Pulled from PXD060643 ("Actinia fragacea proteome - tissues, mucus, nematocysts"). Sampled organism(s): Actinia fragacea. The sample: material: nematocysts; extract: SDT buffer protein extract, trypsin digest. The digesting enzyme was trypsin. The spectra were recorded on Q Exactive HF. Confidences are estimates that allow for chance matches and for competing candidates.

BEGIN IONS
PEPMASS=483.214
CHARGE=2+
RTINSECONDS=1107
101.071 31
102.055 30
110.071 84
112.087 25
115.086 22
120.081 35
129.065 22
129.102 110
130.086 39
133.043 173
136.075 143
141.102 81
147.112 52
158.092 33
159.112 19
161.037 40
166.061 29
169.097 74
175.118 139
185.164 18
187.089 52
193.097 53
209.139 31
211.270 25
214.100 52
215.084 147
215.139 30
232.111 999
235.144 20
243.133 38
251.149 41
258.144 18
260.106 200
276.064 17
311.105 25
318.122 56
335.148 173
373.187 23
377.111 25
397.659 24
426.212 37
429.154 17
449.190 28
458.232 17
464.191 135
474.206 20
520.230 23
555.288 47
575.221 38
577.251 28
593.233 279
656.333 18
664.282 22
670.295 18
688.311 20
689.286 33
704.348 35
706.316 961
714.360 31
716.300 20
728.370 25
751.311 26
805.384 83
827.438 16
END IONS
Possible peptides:
1. C(+57.02)VLEEC(+57.02)R | 99%
Modifications: carbamidomethylation on C1 and carbamidomethylation on C6
Bond coverage: 6 of 6
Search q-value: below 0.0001
From protein: V-type proton ATPase subunit E-like (LOC116298582, A0A6P8IBP6)
Order taken from the database: none
Interpreted peaks: 232.11: a2; 706.32: y5; 593.23: y4; 260.11: b2; 133.04: a1; 335.15: y2; 175.12: y1; 464.19: y3; 805.38: y6; 318.12: y2-NH3; 243.13: internal LE; 575.22: y4-H2O; 158.09: y1-NH3; 689.29: y5-NH3; 102.06: Imm-E; 215.14: internal LE-CO; 112.09: Imm-R-NH3; 373.19: b3; 474.21: precursor-H2O 2+; 688.31: y5-H2O